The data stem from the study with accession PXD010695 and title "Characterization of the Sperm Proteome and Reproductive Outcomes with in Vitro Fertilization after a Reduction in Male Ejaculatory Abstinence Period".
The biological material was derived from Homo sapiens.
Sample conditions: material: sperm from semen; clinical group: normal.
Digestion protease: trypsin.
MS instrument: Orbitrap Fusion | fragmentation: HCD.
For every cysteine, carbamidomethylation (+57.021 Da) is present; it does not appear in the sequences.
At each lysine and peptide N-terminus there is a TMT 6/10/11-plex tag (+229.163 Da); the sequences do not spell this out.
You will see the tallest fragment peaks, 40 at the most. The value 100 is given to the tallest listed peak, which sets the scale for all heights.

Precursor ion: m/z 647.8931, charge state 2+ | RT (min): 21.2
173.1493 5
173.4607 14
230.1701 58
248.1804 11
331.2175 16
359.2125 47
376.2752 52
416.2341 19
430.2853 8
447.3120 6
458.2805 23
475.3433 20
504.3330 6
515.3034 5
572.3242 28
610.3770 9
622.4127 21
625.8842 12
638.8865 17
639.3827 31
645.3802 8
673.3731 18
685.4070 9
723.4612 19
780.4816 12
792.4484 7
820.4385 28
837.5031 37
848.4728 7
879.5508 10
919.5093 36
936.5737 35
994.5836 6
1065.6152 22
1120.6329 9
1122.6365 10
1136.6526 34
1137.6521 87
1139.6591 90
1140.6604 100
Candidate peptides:
1. ADVGIYAK, confident
Chemical formula: C54[13C]8H101N11[15N]2O16
Calculated monoisotopic mass: 1293.7698 Da
Intensity explained: 33%
Neutral mass: 1293.772 Da
Stretches of unproven order: none
Annotation:
- whole tag, 230.1701
- y1, 376.2752
- b2, 416.2341
- y2-NH3, 430.2853
- y2, 447.3120
- b3, 515.3034
- b4, 572.3242
- y3, 610.3770
- parent-H2O^2+, 638.8865
- parent-NH3^2+, 639.3827
- b5, 685.4070
- y4, 723.4612
- y5, 780.4816
- b6, 848.4728
- y6, 879.5508
- b7, 919.5093
- y7, 994.5836
Further peaks fit a co-eluting peptide: EVNTFVK, 2+, precursor 647.89. Ions: b2 458.2805, y2 475.3433, y3 622.4127, b4 673.3731, b5 820.4385, y5 837.5031, y6 936.5737